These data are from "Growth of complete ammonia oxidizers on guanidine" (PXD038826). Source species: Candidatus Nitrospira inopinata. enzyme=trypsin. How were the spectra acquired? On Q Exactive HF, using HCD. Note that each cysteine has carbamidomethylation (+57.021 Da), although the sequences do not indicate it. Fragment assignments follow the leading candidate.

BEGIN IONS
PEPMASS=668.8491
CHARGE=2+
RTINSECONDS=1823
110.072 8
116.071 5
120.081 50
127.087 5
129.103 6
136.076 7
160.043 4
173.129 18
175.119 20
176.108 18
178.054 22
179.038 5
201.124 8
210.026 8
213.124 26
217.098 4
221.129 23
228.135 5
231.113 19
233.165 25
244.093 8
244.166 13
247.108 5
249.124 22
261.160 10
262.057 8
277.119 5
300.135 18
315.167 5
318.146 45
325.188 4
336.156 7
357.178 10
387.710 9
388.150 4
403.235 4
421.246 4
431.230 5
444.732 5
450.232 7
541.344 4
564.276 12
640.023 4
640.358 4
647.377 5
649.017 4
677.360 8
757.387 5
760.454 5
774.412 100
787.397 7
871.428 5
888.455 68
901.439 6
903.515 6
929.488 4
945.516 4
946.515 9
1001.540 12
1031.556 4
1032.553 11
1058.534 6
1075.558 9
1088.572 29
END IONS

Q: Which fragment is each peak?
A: 175.119: y1; 450.232: y4; 564.276: y5; 677.360: y6; 774.412: y7; 387.710: y7++; 888.455: y8; 444.732: y8++; 1001.540: y9; 1088.572: y10; 249.124: b2; 336.156: b3; 757.387: y7-NH3; 871.428: y8-NH3; 231.113: b2-H2O; 318.146: b3-H2O; 431.230: b4-H2O; 221.129: a2; 173.129: internal SI-CO; 201.124: internal SI; 228.135: internal IN; 315.167: internal SIN; 325.188: internal INP; 120.081: imm. F

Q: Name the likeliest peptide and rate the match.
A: FTSINPLNSSTR
Match probability: 0.99

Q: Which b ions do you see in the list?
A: b2 and b3.